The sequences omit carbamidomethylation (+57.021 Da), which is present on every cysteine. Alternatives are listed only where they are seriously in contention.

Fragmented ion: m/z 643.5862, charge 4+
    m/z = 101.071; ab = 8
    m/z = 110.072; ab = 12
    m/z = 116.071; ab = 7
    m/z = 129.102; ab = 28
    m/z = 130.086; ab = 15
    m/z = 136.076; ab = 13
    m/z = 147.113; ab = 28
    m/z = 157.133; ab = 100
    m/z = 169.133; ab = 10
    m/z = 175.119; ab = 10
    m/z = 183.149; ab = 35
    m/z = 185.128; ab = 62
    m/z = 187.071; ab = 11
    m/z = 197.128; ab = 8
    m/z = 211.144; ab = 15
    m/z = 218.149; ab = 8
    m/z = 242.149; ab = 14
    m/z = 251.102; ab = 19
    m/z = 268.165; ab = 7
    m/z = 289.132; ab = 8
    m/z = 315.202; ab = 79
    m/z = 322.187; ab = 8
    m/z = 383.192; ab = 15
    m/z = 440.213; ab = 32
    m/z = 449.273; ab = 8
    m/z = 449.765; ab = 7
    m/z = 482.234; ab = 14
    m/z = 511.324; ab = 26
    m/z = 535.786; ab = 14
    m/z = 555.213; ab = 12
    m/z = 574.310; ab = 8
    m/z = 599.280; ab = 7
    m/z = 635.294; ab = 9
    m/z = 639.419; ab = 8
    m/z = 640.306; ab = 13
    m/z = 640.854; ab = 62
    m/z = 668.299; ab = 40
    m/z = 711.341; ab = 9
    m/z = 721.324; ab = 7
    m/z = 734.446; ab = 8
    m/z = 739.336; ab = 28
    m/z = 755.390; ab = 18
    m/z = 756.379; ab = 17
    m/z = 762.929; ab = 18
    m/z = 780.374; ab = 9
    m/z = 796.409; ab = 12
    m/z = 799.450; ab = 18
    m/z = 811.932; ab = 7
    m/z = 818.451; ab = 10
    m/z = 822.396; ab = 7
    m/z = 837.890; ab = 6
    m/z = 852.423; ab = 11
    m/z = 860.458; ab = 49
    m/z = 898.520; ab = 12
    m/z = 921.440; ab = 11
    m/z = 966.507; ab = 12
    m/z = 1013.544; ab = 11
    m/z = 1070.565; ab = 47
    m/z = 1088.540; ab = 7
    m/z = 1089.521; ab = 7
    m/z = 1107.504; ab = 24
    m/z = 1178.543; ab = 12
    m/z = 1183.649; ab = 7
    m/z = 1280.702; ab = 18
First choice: LAGEGSSHLPLGGDPLGDVCKPVPAK
Conf.: 99%
Modifications: only the fixed ones
Chemical formula: C112H183N31O36S
Explained intensity: 72%
Bond coverage: 17 of 25
Neutral mass: 2570.316 Da
Stretches of unproven order: L1-A2, E4-H8, G12-D14, P22-V23
Labelled peaks:
ion	m/z
a2	157.133
y3	315.202
y12(2+)	640.854
b2	185.128
y17(2+)	860.458
y10	1070.565
int. LP-CO	183.149
int. PLGGD	440.213
y1-H2O	129.102
y1	147.113
b8	739.336
y5	511.324
y7	799.450
y15(2+)	755.390
y12	1280.702
int. LP	211.144
int. GDPL	383.192
y1-NH3	130.086
b3	242.149
y10(2+)	535.786
H immonium	110.072
y24(3+)	796.409
y8	898.520
y9	1013.544
int. GE	187.071
b9	852.423
int. PV-CO	169.133
a8	711.341
int. PV	197.128
int. CK	289.132
y2	218.149
y6	639.419
y11	1183.649
int. PLG	268.165
y16(2+)	811.932
y8(2+)	449.765
b8-H2O	721.324

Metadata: The analysed material came from Homo sapiens. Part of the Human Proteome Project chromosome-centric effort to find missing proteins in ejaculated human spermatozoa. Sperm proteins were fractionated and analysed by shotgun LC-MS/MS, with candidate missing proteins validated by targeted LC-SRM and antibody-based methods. Ejaculated human spermatozoa proteins fractionated and trypsin-digested; shotgun LC-MS/MS on Q Exactive instruments, with targeted LC-SRM and immunohistochemistry validation. Experimental condition: material: ejaculated spermatozoa. Peptides were produced with trypsin as the protease. These are HCD spectra.